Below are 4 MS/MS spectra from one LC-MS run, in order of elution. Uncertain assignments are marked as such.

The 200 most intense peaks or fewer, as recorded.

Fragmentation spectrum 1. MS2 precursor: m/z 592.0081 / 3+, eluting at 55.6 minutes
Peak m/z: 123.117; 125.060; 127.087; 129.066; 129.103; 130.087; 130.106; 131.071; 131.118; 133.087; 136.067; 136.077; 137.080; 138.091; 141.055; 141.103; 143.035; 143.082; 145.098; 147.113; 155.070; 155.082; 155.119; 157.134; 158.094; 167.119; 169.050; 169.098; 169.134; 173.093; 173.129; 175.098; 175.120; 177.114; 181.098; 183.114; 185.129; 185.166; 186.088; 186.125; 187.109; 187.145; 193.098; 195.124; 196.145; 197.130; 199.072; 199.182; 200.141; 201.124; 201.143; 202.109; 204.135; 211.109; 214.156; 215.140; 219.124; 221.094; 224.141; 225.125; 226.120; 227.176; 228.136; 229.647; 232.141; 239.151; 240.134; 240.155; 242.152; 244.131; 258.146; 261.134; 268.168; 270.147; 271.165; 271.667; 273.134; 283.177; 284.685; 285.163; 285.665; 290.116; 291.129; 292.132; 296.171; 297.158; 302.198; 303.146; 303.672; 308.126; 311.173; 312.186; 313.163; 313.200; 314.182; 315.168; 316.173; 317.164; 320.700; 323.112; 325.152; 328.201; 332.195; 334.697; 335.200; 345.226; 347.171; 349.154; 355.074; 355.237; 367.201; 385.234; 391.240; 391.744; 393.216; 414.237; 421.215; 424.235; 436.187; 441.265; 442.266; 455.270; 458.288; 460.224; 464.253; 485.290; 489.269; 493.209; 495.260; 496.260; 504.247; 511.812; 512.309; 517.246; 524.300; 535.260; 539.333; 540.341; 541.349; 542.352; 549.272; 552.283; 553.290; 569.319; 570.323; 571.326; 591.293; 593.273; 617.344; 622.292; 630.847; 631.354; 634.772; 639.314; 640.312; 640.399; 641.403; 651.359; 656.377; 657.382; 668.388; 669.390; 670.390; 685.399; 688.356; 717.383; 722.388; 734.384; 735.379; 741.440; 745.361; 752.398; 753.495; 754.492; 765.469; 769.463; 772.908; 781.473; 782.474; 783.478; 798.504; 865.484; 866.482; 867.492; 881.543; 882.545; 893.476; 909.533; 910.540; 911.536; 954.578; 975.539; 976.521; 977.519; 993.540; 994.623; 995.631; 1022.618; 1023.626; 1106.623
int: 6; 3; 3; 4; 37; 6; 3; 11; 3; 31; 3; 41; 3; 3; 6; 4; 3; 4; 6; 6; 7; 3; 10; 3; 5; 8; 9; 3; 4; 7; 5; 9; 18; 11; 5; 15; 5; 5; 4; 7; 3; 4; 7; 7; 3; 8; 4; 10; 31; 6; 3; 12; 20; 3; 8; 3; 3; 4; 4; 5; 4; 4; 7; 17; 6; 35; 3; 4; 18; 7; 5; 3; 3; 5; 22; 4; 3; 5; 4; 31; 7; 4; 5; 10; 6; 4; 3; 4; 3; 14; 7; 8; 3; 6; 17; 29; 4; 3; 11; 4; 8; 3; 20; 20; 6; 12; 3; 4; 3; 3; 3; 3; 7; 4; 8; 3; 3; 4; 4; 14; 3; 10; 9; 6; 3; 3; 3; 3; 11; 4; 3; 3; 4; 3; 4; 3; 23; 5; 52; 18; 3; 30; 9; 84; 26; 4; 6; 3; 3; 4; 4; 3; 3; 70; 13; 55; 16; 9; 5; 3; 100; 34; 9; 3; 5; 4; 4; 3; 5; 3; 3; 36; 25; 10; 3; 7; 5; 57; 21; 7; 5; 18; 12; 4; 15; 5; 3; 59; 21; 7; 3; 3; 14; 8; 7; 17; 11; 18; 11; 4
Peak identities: 147.113: y1; 204.135: y2; 332.195: y3; 495.260: y4; 552.283: y5; 639.314: y6; 752.398: y7; 865.484: y8; 993.540: y9; 1106.623: y10; 313.200: b2; 441.265: b3; 569.319: b4; 285.163: b4++; 668.388: b5; 334.697: b5++; 781.473: b6; 391.240: b6++; 909.533: b7; 455.270: b7++; 1022.618: b8; 511.812: b8++; 130.087: y1-NH3; 186.125: y2-H2O; 187.109: y2-NH3; 314.182: y3-H2O; 315.168: y3-NH3; 535.260: y5-NH3; 622.292: y6-NH3; 734.384: y7-H2O; 735.379: y7-NH3; 975.539: y9-H2O; 976.521: y9-NH3; 296.171: b2-NH3; 424.235: b3-NH3; 651.359: b5-NH3; 129.103: a1; 881.543: a7; 994.623: a8; 158.094: int. QG-CO; 173.129: int. LS-CO; 183.114: int. LS-H2O; 186.088: int. QG; 193.098: int. GY-CO; 199.182: int. LL-CO; 200.141: int. QV-CO; 201.124: int. LS; 214.156: int. IQ-CO; 221.094: int. GY; 227.176: int. LL; 228.136: int. QV; 240.134: int. LSG-H2O; 242.152: int. IQ; 258.146: int. LSG; 290.116: int. SGY-H2O; 292.132: int. YQ; 308.126: int. SGY; 349.154: int. GYQ; 355.237: int. IQL; 436.187: int. SGYQ; 442.266: int. QLLS; 136.077: imm Y; 130.106: a1 M+1; 137.080: imm Y M+1; 201.143: int. QV-CO M+1; 285.665: b4++ M+1; 316.173: y3-NH3 M+1; 335.200: b5++ M+1; 391.744: b6++ M+1; 496.260: y4 M+1; 553.290: y5 M+1; 570.323: b4 M+1; 571.326: b4 M+2; 640.312: y6 M+1; 669.390: b5 M+1; 670.390: b5 M+2; 782.474: b6 M+1; 783.478: b6 M+2; 866.482: y8 M+1; 867.492: y8 M+2; 882.545: a7 M+1; 910.540: b7 M+1; 911.536: b7 M+2; 977.519: y9-NH3 M+1; 995.631: a8 M+1; 1023.626: b8 M+1
Call: [+57.0215]-VRQQVIQLLSGYQGK
Probability: 70%
Alternative assignments: none of these (30%)

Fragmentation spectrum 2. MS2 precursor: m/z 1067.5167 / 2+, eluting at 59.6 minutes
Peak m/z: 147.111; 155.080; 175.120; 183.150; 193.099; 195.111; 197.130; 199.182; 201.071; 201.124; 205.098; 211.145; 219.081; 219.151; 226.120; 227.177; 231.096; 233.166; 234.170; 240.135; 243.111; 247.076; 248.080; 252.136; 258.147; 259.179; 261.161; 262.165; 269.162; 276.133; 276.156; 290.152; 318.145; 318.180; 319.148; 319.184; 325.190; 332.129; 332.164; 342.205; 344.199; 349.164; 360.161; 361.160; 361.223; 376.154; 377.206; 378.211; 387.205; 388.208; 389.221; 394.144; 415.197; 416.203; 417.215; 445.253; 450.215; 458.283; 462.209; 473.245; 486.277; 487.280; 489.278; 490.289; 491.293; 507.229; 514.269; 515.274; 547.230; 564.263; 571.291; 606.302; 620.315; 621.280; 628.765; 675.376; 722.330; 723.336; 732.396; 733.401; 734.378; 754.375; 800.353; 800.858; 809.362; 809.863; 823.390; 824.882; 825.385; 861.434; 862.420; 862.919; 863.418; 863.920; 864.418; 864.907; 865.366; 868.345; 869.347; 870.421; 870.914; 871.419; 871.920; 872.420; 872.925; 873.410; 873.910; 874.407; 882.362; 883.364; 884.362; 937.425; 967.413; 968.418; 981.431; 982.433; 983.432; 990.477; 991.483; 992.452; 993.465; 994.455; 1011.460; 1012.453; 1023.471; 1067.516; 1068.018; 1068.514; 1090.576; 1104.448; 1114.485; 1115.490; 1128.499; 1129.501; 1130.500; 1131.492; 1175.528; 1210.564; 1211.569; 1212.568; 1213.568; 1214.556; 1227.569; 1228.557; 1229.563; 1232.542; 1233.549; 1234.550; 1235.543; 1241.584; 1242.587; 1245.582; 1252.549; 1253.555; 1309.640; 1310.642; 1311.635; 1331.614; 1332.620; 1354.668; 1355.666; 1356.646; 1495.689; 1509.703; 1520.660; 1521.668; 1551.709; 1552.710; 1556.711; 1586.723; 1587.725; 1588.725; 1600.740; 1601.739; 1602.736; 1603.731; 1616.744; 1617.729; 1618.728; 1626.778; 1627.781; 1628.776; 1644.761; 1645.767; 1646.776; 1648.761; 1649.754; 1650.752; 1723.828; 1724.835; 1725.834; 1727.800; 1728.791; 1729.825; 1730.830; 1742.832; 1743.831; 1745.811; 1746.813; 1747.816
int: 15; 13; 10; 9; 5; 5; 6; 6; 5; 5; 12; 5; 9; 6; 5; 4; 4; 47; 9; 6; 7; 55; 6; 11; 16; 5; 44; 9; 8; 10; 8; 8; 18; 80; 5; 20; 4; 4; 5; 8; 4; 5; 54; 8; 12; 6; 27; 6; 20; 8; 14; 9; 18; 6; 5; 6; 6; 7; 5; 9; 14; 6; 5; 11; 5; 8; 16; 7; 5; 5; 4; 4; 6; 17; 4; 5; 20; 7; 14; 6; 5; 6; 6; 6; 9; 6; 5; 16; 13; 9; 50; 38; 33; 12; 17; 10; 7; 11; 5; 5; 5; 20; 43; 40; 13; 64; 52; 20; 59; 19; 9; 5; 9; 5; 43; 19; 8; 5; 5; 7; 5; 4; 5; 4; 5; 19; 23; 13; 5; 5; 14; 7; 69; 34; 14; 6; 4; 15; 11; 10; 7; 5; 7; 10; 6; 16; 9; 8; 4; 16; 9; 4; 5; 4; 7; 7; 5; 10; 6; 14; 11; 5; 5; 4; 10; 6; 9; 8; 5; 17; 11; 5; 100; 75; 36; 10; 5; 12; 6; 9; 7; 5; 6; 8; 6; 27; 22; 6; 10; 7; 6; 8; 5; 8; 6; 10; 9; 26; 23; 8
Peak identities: 147.111: y1; 276.156: y2; 377.206: y3; 490.289: y4; 675.376: y6; 732.396: y7; 861.434: y8; 1175.528: y10; 1232.542: y11; 1331.614: y12; 1551.709: y14; 1648.761: y15; 824.882: y15++; 1745.811: y16; 873.410: y16++; 937.425: y18++; 261.161: b2; 318.180: b3; 389.221: b4; 486.277: b5; 1644.761: b16; 258.147: y2-H2O; 994.455: y9-H2O; 1214.556: y11-H2O; 1727.800: y16-H2O; 864.907: y16-NH3++; 233.166: a2; 361.223: a4; 458.283: a5; 1616.744: a16; 1067.516: parent++; 226.120: int. GAP; 243.111: int. GGQ; 252.136: int. PPG; 318.145: int. PGY; 415.197: int. PPGY; 417.215: int. PGYV; 514.269: int. PPGYV; 571.291: int. PPGYVG; 234.170: a2 M+1; 262.165: b2 M+1; 319.148: int. PGY M+1; 319.184: b3 M+1; 378.211: y3 M+1; 416.203: int. PPGY M+1; 487.280: b5 M+1; 491.293: y4 M+1; 515.274: int. PPGYV M+1; 733.401: y7 M+1; 825.385: y15++ M+1; 873.910: y16++ M+1; 874.407: y16++ M+2; 1068.018: parent++ M+1; 1068.514: parent++ M+2; 1233.549: y11 M+1; 1234.550: y11 M+2; 1235.543: y11 M+3; 1332.620: y12 M+1; 1552.710: y14 M+1; 1645.767: b16 M+1; 1646.776: b16 M+2; 1649.754: y15 M+1; 1650.752: y15 M+2; 1728.791: y16-H2O M+1; 1746.813: y16 M+1; 1747.816: y16 M+2
Call: LFGAPPGYVGYEEGGQLTEK and a sodium ion in place of a proton (+21.982 Da), position not fixed by the fragments
Probability: 90%
Protein: ATP-dependent Clp protease ATP-binding subunit ClpC1 (clpC1, A0R574)

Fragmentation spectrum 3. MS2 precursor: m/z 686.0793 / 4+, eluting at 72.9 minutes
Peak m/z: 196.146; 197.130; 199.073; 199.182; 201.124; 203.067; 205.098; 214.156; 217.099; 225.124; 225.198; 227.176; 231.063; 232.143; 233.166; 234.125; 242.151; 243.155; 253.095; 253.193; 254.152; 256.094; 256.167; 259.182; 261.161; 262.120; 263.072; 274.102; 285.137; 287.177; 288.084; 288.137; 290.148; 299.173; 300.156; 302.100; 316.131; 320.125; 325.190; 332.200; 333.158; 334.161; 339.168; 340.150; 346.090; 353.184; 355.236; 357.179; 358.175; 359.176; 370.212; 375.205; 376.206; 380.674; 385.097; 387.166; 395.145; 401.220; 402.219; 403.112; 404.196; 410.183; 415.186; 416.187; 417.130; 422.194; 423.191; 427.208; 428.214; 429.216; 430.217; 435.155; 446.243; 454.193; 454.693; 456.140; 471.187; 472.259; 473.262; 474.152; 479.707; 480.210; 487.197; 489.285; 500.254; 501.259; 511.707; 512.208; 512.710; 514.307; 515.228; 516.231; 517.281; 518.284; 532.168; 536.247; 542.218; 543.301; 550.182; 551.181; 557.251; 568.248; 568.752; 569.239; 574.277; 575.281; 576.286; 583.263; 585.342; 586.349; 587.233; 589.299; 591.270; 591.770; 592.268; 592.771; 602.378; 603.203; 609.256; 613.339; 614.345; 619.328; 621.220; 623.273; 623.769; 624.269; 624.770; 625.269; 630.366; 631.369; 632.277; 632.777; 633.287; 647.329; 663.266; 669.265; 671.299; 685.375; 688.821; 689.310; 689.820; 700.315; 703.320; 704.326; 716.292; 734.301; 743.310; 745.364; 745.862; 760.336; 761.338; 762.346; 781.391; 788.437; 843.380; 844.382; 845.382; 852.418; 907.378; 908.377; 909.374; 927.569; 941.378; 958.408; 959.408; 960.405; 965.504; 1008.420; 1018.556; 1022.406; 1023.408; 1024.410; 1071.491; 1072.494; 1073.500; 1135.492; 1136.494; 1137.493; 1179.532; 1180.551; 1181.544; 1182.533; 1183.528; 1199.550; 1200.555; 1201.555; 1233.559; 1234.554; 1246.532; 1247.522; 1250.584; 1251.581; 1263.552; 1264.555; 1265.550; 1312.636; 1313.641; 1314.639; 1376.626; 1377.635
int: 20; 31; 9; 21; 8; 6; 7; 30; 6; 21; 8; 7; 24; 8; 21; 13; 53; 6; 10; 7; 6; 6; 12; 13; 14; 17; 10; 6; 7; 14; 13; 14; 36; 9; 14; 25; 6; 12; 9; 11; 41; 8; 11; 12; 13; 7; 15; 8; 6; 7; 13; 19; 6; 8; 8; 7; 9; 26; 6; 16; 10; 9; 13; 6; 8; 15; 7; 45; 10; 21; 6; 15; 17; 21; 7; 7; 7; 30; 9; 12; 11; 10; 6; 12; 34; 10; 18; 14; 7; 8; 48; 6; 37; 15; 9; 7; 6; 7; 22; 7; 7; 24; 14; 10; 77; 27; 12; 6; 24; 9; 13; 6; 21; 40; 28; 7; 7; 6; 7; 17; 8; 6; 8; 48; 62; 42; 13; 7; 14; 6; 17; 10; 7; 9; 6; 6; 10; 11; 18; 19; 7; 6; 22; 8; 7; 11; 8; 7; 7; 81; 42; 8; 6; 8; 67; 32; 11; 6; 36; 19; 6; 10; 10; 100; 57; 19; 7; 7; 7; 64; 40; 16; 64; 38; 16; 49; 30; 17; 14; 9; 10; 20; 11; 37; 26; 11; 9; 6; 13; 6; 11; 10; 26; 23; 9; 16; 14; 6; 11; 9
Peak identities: 290.148: y2; 427.208: y3; 574.277: y4; 703.320: y5; 760.336: y6; 380.674: y6++; 907.378: y7; 454.193: y7++; 1022.406: y8; 511.707: y8++; 1135.492: y9; 568.248: y9++; 1263.552: y10; 632.277: y10++; 1376.626: y11; 688.821: y11++; 745.364: y12++; 256.167: b3; 370.212: b4; 517.281: b5; 630.366: b6; 1179.532: b11; 1250.584: b12; 410.183: y3-NH3; 557.251: y4-NH3; 743.310: y6-NH3; 843.380: y7-CH4SO; 422.194: y7-CH4SO++; 958.408: y8-CH4SO; 479.707: y8-CH4SO++; 1071.491: y9-CH4SO; 536.247: y9-CH4SO++; 1199.550: y10-CH4SO; 1246.532: y10-NH3; 623.273: y10-H2O++; 623.769: y10-NH3++; 1312.636: y11-CH4SO; 353.184: b4-NH3; 500.254: b5-NH3; 613.339: b6-NH3; 1233.559: b12-NH3; 489.285: a5; 288.084: int. GDD; 299.173: int. LAN; 300.156: int. DAL; 302.100: int. DDA; 320.125: int. FGD; 333.158: int. ANF; 346.090: int. DDD; 355.236: int. LIQ; 357.179: int. QID; 375.205: int. NFL; 403.112: int. GDDD; 415.186: int. DDAL; 417.130: int. DDDA; 435.155: int. FGDD; 446.243: int. LANF; 334.161: int. ANF M+1; 376.206: int. NFL M+1; 416.187: int. DDAL M+1; 428.214: y3 M+1; 454.693: y7++ M+1; 480.210: y8-CH4SO++ M+1; 501.259: b5-NH3 M+1; 512.208: y8++ M+1; 512.710: y8++ M+2; 518.284: b5 M+1; 568.752: y9++ M+1; 575.281: y4 M+1; 576.286: y4 M+2; 614.345: b6-NH3 M+1; 624.269: y10-NH3++ M+1; 624.770: y10-NH3++ M+2; 625.269: y10-NH3++ M+3; 631.369: b6 M+1; 632.777: y10++ M+1; 704.326: y5 M+1; 745.862: y12++ M+1; 761.338: y6 M+1; 762.346: y6 M+2; 844.382: y7-CH4SO M+1; 845.382: y7-CH4SO M+2; 908.377: y7 M+1; 909.374: y7 M+2; 959.408: y8-CH4SO M+1; 960.405: y8-CH4SO M+2; 1023.408: y8 M+1; 1024.410: y8 M+2; 1072.494: y9-CH4SO M+1; 1073.500: y9-CH4SO M+2; 1136.494: y9 M+1; 1137.493: y9 M+2; 1200.555: y10-CH4SO M+1; 1201.555: y10-CH4SO M+2; 1234.554: b12-NH3 M+1; 1251.581: b12 M+1; 1264.555: y10 M+1; 1265.550: y10 M+2; 1313.641: y11-CH4SO M+1; 1314.639: y11-CH4SO M+2; 1377.635: y11 M+1
Call: ALANFLFGDDDALIQIDM[+15.9949]GEFHDR isolated at M+2
Probability: 99%
Formula: C121H179N31O40S; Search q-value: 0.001; Protein: ATP-dependent Clp protease ATP-binding subunit ClpC1 (clpC1, A0R574)

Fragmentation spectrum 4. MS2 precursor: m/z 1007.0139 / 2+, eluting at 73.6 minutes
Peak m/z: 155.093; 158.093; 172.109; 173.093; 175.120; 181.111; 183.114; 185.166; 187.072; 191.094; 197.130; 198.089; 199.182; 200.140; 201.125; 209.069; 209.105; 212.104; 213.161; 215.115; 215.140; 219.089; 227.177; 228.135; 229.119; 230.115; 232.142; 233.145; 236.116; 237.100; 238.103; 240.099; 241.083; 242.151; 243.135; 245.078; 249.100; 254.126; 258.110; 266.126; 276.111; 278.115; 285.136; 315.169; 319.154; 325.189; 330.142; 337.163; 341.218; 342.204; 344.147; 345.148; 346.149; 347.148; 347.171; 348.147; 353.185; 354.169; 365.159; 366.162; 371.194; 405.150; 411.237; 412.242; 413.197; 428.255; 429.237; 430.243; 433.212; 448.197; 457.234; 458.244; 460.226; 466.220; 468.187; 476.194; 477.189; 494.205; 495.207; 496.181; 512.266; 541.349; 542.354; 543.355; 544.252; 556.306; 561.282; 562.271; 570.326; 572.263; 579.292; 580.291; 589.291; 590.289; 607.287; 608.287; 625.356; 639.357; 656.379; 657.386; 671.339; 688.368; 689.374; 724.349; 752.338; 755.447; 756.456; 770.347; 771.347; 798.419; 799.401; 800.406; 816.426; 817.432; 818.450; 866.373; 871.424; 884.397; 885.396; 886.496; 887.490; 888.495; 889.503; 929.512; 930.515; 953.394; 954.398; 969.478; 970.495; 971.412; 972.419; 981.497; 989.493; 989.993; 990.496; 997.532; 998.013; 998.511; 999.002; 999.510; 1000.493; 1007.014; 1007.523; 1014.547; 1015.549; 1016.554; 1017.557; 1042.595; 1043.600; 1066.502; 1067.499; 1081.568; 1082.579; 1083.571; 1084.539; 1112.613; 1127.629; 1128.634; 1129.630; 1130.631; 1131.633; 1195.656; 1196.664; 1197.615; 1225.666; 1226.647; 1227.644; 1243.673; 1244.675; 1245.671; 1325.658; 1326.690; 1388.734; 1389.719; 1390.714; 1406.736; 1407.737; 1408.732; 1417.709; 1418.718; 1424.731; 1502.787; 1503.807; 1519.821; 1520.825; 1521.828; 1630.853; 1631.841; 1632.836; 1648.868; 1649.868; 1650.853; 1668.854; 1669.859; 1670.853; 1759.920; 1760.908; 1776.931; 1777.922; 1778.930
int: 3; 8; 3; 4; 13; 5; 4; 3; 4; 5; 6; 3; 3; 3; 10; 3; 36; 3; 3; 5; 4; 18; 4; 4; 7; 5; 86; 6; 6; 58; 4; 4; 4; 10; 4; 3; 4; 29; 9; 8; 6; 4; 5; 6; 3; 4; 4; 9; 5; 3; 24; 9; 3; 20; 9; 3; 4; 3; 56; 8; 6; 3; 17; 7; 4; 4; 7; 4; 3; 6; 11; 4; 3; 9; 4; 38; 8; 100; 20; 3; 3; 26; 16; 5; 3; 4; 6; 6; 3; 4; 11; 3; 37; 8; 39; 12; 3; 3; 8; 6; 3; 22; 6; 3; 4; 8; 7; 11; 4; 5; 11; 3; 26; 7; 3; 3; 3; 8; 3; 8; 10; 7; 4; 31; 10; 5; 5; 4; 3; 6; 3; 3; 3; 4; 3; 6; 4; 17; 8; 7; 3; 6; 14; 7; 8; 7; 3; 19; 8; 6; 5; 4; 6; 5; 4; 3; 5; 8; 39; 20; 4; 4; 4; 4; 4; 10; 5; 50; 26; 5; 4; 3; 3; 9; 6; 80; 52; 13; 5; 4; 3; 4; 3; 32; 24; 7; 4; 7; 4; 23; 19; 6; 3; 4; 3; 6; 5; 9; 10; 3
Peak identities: 175.120: y1; 232.142: y2; 347.171: y3; 688.368: y6; 816.426: y7; 929.512: y8; 1042.595: y9; 1129.630: y10; 1243.673: y11; 1406.736: y12; 1519.821: y13; 1648.868: y14; 1776.931: y15; 237.100: b2; 365.159: b3; 494.205: b4; 607.287: b5; 770.347: b6; 884.397: b7; 1325.658: b11; 1424.731: b12; 158.093: y1-NH3; 215.115: y2-NH3; 330.142: y3-NH3; 671.339: y6-NH3; 798.419: y7-H2O; 799.401: y7-NH3; 1225.666: y11-H2O; 1226.647: y11-NH3; 1388.734: y12-H2O; 1389.719: y12-NH3; 1502.787: y13-NH3; 1630.853: y14-H2O; 1631.841: y14-NH3; 219.089: b2-H2O; 347.148: b3-H2O; 476.194: b4-H2O; 752.338: b6-H2O; 1066.502: b9-H2O; 209.105: a2; 337.163: a3; 579.292: a5; 998.013: parent-H2O++; 1007.014: parent++; 183.114: int. SL-H2O; 185.166: int. VL-CO; 199.182: int. LL-CO; 200.140: int. QV-CO; 201.125: int. SL; 213.161: int. VL; 215.140: int. EI-CO; 227.177: int. LL; 228.135: int. QV; 230.115: int. QE-CO; 240.099: int. QE-H2O; 242.151: int. LQ; 243.135: int. EI; 245.078: int. ED; 258.110: int. QE; 266.126: int. HQ; 278.115: int. YN; 315.169: int. NSL; 341.218: int. LQV; 342.204: int. VLE; 353.185: int. QEI-H2O; 371.194: int. QEI; 428.255: int. NSLL; 457.234: int. VLED; 233.145: y2 M+1; 238.103: b2 M+1; 366.162: b3 M+1; 495.207: b4 M+1; 580.291: a5 M+1; 608.287: b5 M+1; 689.374: y6 M+1; 771.347: b6 M+1; 800.406: y7-NH3 M+1; 817.432: y7 M+1; 885.396: b7 M+1; 930.515: y8 M+1; 1007.523: parent++ M+1; 1043.600: y9 M+1; 1067.499: b9-H2O M+1; 1130.631: y10 M+1; 1131.633: y10 M+2; 1227.644: y11-NH3 M+1; 1244.675: y11 M+1; 1245.671: y11 M+2; 1390.714: y12-NH3 M+1; 1407.737: y12 M+1; 1408.732: y12 M+2; 1520.825: y13 M+1; 1521.828: y13 M+2; 1632.836: y14-NH3 M+1; 1649.868: y14 M+1; 1777.922: y15 M+1; 1778.930: y15 M+2
Call: [+27.9949]-AHQEIYNSLLQVLEDGR
Probability: 90%
Formula: C87H137N25O30; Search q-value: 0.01; Protein: ATP-dependent Clp protease ATP-binding subunit ClpC1 (clpC1, A0R574)

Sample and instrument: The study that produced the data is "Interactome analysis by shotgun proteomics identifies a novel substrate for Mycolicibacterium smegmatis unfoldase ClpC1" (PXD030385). Taxon: Mycolicibacterium smegmatis MC2 155. Digestion enzyme: trypsin. Instrument = Q Exactive.